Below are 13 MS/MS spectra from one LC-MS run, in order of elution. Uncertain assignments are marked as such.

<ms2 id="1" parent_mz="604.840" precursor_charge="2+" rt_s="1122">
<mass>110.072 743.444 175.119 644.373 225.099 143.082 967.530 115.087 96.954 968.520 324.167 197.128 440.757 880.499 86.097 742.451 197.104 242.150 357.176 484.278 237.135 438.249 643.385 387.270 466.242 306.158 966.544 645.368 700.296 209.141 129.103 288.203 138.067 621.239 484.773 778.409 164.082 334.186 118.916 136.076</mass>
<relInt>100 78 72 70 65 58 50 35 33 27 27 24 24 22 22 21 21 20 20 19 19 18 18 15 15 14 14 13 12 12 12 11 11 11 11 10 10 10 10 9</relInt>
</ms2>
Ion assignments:
Imm-L/I: 86.097
Imm-H: 110.072
a2: 115.087
b2: 143.082
y1: 175.119
int(SH-CO): 197.104
int(HV-CO): 209.141
int(SH): 225.099
int(HV): 237.135
b3: 242.150
y2: 288.203
int(VSH-H2O): 306.158
int(VSH): 324.167
int(VQQ(deam)): 357.176
y3: 387.270
a5: 438.249
y7(2+): 440.757
b5: 466.242
y8(2+): 484.278
y5: 644.373
y6: 743.444
y7: 880.499
y8: 967.530
Leading candidate: AAVSHVQQ(deam)VLR (prob. 55%); else AAVSHVQ(deam)QVLR (prob. 45%)
Same sequence; the site is what is uncertain.
Measured neutral mass: 1207.665 Da

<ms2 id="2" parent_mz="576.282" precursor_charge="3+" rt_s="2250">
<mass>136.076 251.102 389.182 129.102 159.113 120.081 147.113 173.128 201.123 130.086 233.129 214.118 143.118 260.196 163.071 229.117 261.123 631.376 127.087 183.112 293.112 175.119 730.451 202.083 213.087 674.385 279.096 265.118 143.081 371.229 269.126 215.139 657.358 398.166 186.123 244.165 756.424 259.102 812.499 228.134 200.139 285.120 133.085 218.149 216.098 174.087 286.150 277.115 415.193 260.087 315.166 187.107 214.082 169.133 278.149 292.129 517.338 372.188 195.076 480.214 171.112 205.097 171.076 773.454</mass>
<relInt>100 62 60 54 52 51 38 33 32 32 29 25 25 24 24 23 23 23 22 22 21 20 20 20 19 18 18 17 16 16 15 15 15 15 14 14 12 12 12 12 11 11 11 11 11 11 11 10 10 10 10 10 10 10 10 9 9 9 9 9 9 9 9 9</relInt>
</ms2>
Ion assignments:
y1-H2O: 129.102
y1-NH3: 130.086
Imm-Y: 136.076
y1: 147.113
a2: 201.123
b2: 229.117
y2: 260.196
y3-H2O: 371.229
int(NK(carb)E): 415.193
y5-NH3: 657.358
y5: 674.385
y6-NH3: 756.424
y6: 773.454
Leading candidate: IDYETNSMVNK(carb)EIK (prob. 40%)
Measured neutral mass: 1725.824 Da

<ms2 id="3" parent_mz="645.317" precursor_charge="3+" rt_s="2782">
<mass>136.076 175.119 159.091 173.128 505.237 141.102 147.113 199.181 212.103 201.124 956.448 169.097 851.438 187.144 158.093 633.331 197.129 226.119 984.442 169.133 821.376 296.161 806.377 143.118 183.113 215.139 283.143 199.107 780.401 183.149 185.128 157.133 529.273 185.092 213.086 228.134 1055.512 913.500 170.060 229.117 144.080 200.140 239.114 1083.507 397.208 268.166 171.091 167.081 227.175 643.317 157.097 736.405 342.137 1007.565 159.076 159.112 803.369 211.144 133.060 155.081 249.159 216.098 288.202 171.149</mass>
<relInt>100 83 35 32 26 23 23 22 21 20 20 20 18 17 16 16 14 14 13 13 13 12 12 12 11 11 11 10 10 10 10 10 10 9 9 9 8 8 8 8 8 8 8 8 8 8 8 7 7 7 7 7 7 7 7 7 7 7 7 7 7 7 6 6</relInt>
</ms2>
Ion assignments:
Imm-Y: 136.076
y1-NH3: 158.093
y1: 175.119
a2: 201.124
b2: 229.117
y4: 505.237
y5: 633.331
y6: 780.401
b7-H2O: 803.369
b7: 821.376
y7: 851.438
a8: 956.448
b8: 984.442
a9: 1055.512
b9: 1083.507
Leading candidate: (fo)-SLSDRFSYVAFKTNDR (prob. 45%); else SLS(fo)DRFSYVAFKTNDR (prob. 10%); else SLSDRFS(fo)YVAFKTNDR (prob. 10%)
Same sequence; the site is what is uncertain.
Measured neutral mass: 1932.929 Da

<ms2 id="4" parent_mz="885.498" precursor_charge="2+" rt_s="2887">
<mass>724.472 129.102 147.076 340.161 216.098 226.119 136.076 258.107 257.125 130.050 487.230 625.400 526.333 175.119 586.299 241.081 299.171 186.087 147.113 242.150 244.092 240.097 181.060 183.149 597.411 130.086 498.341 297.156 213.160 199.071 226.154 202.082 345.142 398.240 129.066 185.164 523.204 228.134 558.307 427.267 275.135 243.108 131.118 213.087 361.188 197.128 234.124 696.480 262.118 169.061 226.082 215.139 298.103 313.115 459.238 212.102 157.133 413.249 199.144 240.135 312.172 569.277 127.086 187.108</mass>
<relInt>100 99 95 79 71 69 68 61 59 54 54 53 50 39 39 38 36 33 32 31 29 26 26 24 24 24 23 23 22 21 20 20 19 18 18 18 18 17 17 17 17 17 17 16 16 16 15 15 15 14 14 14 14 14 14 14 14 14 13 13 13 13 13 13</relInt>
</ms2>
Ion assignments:
y1-H2O: 129.066
y1-NH3: 130.050
y1: 147.076
y2-H2O: 257.125
y2-NH3: 258.107
y2: 275.135
b3-NH3: 297.156
int(GQL): 299.171
int(PQN): 340.161
y3-NH3: 345.142
int(NFV): 361.188
int(GQLV): 398.240
b4: 427.267
int(PQNF): 487.230
a5: 498.341
b5: 526.333
int(PQNFV): 586.299
a6: 597.411
b6: 625.400
a7: 696.480
b7: 724.472
Leading candidate: KGQLVVVPQNFVVSQQ (prob. 90%)
Measured neutral mass: 1768.981 Da

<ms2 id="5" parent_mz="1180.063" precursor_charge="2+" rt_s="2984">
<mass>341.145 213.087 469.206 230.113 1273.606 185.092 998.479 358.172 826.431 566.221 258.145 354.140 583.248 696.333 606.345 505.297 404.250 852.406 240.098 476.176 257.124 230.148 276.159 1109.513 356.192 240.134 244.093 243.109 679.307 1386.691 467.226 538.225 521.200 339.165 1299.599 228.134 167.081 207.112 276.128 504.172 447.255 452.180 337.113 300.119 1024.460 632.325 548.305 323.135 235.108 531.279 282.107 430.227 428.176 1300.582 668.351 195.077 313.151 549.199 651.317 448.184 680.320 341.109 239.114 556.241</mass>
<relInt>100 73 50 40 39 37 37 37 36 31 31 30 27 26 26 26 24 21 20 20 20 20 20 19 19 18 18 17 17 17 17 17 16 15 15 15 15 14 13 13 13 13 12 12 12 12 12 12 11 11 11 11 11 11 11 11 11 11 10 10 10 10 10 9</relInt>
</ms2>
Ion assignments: -
Leading candidate: unidentified
Measured neutral mass: 2358.111 Da

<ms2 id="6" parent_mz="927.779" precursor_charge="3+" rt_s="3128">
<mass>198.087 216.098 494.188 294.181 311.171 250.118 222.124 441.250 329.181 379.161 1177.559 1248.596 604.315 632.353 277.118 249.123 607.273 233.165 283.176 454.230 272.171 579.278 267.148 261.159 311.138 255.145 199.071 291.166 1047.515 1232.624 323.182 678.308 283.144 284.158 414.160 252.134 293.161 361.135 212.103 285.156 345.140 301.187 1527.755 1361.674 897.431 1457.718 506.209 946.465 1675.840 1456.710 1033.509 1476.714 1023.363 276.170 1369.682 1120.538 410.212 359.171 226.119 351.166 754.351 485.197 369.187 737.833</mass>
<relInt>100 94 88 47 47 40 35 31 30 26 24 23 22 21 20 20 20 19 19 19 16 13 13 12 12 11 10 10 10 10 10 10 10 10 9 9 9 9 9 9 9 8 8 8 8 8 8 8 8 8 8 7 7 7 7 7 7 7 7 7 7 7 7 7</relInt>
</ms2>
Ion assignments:
b2-H2O: 198.087
b2-NH3: 199.071
b2: 216.098
y2-H2O: 276.170
y2: 294.181
a3: 301.187
b3-H2O: 311.171
b3: 329.181
int(TNE): 345.140
int(SGTD): 361.135
int(SHK(cam)): 410.212
y3: 441.250
y4: 604.315
y7: 946.465
y8: 1047.515
y9: 1232.624
y10: 1369.682
y11: 1456.710
y11 isotope: 1457.718
y12: 1527.755
Leading candidate: NTIFESGTDAAFASHK(cam)TNEVYFFK (prob. 35%)
Measured neutral mass: 2780.315 Da

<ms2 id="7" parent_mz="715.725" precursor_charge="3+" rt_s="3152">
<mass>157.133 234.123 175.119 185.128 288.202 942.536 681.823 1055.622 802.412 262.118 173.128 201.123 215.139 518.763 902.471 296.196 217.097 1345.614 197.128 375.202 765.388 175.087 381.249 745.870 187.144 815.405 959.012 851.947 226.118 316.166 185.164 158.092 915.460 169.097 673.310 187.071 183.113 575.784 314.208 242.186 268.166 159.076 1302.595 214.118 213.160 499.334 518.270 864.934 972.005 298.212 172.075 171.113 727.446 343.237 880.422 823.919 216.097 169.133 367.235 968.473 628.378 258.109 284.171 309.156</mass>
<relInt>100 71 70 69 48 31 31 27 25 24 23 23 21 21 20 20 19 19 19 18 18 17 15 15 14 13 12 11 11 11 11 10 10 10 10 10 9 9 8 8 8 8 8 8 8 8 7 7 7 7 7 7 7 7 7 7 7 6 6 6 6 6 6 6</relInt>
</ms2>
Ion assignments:
a2: 157.133
y1-NH3: 158.092
y1: 175.119
b2: 185.128
int(LTV-H2O): 296.196
b3: 298.212
int(LTV): 314.208
b4-H2O: 381.249
y13-NH3(2+): 815.405
y13(2+): 823.919
y14-NH3(2+): 864.934
y15-NH3(2+): 915.460
y16-NH3(2+): 972.005
Leading candidate: AILTVLRPNDRNSYNLER as its M+1 isotope (prob. 60%)
Measured neutral mass: 2144.153 Da (M+1 peak)

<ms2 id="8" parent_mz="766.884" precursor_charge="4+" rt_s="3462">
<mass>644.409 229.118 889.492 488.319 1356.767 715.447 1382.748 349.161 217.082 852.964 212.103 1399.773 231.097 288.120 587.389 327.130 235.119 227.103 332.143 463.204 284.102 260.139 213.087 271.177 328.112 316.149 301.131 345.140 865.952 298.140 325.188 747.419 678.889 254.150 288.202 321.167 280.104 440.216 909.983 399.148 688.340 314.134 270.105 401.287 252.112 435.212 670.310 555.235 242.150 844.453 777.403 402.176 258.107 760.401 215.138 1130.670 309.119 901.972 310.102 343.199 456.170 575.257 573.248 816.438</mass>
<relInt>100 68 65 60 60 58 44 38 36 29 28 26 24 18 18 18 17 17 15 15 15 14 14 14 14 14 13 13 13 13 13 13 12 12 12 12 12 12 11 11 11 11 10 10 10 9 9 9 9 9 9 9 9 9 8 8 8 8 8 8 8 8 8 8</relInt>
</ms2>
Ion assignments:
b2: 229.118
int(AGL): 242.150
int(EAG): 258.107
y2-NH3: 271.177
int(SEA): 288.120
y2: 288.202
b3-H2O: 298.140
int(TET-H2O): 314.134
b3: 316.149
int(TET): 332.143
int(AGLT): 343.199
int(SEAG): 345.140
int(PNH): 349.161
y3: 401.287
int(TWN): 402.176
int(NPNH): 463.204
y4: 488.319
b6-H2O: 555.235
b6: 573.248
int(PNHPE): 575.257
y5: 587.389
y6: 644.409
int(PNHPEL): 688.340
y7: 715.447
y13-NH3(2+): 760.401
y15-NH3(2+): 865.952
y12-NH3: 1382.748
y12: 1399.773
Leading candidate: VESEAGLTETWNPNHPELK(cam)C(cam)AGVSLIR (prob. 30%); else VESEAGLTETWNPNHPE(cam)LKC(cam)AGVSLIR (prob. 5%)
Same sequence; the site is what is uncertain.
Measured neutral mass: 3063.507 Da

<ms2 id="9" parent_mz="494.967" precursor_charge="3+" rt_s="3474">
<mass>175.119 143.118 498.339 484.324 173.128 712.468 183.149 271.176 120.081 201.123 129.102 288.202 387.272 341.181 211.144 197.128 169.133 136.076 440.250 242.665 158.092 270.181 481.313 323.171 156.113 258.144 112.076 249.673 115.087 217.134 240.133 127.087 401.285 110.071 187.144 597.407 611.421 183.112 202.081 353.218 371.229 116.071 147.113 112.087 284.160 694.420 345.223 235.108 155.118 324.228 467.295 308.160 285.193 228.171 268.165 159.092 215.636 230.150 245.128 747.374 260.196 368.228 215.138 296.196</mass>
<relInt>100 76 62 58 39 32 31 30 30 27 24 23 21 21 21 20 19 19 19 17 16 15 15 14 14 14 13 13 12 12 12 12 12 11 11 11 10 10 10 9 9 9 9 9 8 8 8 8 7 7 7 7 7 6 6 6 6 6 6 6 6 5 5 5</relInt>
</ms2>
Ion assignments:
Imm-R-NH3: 112.087
y1-NH3: 158.092
y1: 175.119
y4(2+): 242.665
b2: 270.181
y2-NH3: 271.176
y2: 288.202
b3-H2O: 353.218
b3: 371.229
y3: 387.272
y4-NH3: 467.295
y4: 484.324
y5: 597.407
y6-H2O: 694.420
Leading candidate: (fo)-IKTVTSLDLPVLR (prob. 55%); else IK(fo)TVTSLDLPVLR (prob. 30%)
Same sequence; the site is what is uncertain.
Measured neutral mass: 1481.879 Da

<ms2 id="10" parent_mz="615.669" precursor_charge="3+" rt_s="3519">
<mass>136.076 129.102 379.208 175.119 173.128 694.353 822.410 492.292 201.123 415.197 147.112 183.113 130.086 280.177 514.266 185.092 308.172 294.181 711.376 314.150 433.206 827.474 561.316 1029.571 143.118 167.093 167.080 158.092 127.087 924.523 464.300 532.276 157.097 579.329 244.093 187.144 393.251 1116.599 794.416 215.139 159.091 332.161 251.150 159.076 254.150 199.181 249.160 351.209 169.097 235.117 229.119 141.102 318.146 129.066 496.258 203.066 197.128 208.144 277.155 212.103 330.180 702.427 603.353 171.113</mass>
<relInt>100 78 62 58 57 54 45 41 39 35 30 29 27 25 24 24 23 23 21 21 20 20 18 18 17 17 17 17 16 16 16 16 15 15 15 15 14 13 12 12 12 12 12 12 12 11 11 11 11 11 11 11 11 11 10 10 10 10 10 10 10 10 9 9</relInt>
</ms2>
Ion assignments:
y1-H2O: 129.102
y1-NH3: 130.086
y1: 147.112
a1: 167.093
y3(2+): 197.128
y2-NH3: 277.155
a2: 280.177
y2: 294.181
b2: 308.172
int(PSF-H2O): 314.150
int(PSF): 332.161
a3: 351.209
b3: 379.208
y3: 393.251
int(PSFT): 433.206
a4: 464.300
b4: 492.292
int(PSFTV): 532.276
b5-H2O: 561.316
b5: 579.329
b6: 694.353
a7: 794.416
b7: 822.410
y7: 827.474
y8: 924.523
Leading candidate: (cam)-HLALSDQVPSFTVVFK (prob. 65%); else H(cam)LALSDQVPSFTVVFK (prob. 10%)
Same sequence; the site is what is uncertain.
Measured neutral mass: 1843.985 Da

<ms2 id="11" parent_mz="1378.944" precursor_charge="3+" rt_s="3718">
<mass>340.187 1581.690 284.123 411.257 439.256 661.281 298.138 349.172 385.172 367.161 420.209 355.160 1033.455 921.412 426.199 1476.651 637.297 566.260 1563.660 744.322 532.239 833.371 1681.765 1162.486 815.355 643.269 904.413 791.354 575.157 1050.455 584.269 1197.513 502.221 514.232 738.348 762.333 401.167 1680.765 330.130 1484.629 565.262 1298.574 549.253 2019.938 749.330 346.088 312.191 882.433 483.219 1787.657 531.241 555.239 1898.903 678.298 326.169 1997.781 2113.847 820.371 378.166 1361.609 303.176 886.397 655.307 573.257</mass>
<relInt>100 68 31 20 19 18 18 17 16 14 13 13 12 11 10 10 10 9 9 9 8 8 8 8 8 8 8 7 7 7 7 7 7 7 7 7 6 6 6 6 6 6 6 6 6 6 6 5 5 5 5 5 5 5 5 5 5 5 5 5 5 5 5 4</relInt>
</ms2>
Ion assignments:
int(PGE): 284.123
int(PEA): 298.138
int(VPE): 326.169
int(DDV): 330.130
int(PEL): 340.187
int(DDD): 346.088
y3: 349.172
int(PEAG): 355.160
int(ETF): 378.166
int(PGET): 385.172
int(AAEE): 401.167
y4: 420.209
int(PEAGA): 426.199
int(VPEL): 439.256
int(PEAGAG): 483.219
y5-H2O: 531.241
int(PGETF): 532.239
y5: 549.253
b6-NH3: 565.262
b6-NH3 isotope: 566.260
int(PGETFE): 661.281
y6: 678.298
y7: 749.330
y15(2+): 791.354
y8: 820.371
b10: 882.433
y9: 921.412
y10: 1050.455
y11: 1197.513
y12: 1298.574
y14: 1484.629
y15-H2O: 1563.660
y15: 1581.690
y16: 1680.765
y16 isotope: 1681.765
b20-NH3: 1997.781
y19: 2019.938
b21: 2113.847
Leading candidate: QVPEAGAGTATAQEENDDDDVPELVPGETFETAAEEAKDS as its M+2 isotope (prob. 90%)
Measured neutral mass: 4133.810 Da (M+2 peak)

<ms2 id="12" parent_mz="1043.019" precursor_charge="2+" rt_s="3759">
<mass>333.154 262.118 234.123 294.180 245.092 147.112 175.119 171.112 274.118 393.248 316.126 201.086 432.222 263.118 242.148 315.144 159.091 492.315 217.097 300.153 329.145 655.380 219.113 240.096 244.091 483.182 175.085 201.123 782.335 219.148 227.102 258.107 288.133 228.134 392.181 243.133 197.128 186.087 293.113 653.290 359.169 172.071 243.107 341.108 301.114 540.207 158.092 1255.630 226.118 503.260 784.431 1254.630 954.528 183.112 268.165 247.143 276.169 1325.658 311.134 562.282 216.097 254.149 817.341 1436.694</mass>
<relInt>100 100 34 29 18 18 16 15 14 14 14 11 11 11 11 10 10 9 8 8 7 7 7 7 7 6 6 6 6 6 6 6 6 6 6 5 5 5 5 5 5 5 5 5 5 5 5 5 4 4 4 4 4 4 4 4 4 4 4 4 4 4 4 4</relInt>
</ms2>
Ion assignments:
y1: 147.112
int(AV): 171.112
int(GN): 172.071
int(AE): 201.086
int(NE-CO): 216.097
int(FA): 219.113
int(VF-CO): 219.148
a2: 234.123
int(EQ-H2O): 240.096
int(AVA): 242.148
int(AGN): 243.107
int(LE): 243.133
int(NE): 244.091
b2-NH3: 245.092
int(VF): 247.143
int(EQ): 258.107
b2: 262.118
y2-H2O: 276.169
int(EY): 293.113
y2: 294.180
int(VAE): 300.153
int(GNE): 301.114
int(AEQ-H2O): 311.134
b3-H2O: 315.144
b3-NH3: 316.126
int(AEQ): 329.145
b3: 333.154
int(EYV): 392.181
y3: 393.248
b4: 432.222
y4: 492.315
b5: 503.260
y5: 655.380
y8: 954.528
y11: 1254.630
y11 isotope: 1255.630
y12: 1325.658
y13-NH3: 1436.694
Leading candidate: NFAVAEQAGNEGLEYVVFK (prob. 99%)
Measured neutral mass: 2084.023 Da

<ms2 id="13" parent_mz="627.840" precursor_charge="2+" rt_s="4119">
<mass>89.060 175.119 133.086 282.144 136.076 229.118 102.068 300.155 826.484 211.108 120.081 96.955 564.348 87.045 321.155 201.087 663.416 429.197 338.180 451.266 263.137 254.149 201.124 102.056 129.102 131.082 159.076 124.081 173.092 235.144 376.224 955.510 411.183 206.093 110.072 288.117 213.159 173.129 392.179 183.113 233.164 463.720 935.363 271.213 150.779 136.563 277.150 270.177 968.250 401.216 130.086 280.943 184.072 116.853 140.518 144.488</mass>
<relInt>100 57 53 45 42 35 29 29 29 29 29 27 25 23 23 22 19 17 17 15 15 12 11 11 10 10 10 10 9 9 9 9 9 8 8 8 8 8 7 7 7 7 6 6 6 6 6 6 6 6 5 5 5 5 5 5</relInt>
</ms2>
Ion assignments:
Imm-E: 102.056
int(SA-CO): 131.082
Imm-Y: 136.076
int(SA): 159.076
int(AE-CO): 173.092
y1: 175.119
int(AE): 201.087
a2: 201.124
b2-H2O: 211.108
int(VL): 213.159
b2: 229.118
int(YV-CO): 235.144
int(YV): 263.137
b3-H2O: 282.144
int(SAE): 288.117
b3: 300.155
y2-NH3: 321.155
y2: 338.180
int(YVL): 376.224
int(EYV): 392.179
b4-H2O: 411.183
b4: 429.197
y3: 451.266
y4: 564.348
y5: 663.416
y6: 826.484
y7: 955.510
Leading candidate: (fo)-LSAEYVLLYR (prob. 90%)
Measured neutral mass: 1253.665 Da

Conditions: The protein sample was treated with trypsin for digestion. Ions fragmented via HCD.